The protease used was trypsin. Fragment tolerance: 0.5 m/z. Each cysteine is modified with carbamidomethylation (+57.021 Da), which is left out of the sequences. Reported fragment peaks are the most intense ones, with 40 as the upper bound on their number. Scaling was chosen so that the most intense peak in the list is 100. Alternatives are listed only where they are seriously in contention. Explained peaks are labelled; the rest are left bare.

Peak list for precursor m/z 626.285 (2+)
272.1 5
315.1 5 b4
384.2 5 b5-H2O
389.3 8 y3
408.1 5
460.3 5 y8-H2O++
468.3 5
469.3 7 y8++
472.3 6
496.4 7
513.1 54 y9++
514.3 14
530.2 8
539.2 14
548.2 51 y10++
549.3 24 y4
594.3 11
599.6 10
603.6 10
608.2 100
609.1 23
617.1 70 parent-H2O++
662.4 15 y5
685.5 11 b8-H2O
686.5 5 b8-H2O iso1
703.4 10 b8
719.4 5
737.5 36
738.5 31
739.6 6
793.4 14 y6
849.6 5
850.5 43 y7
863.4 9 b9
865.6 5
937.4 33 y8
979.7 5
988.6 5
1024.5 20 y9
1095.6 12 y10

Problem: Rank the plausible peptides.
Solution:
  GVASSGMICSM(ox)K(+8) | almost certain

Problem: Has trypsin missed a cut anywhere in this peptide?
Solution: No missed sites.

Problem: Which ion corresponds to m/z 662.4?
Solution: m/z 662.4 is assigned as y5, that is, the last 5 residues (ICSMK), charge 1+.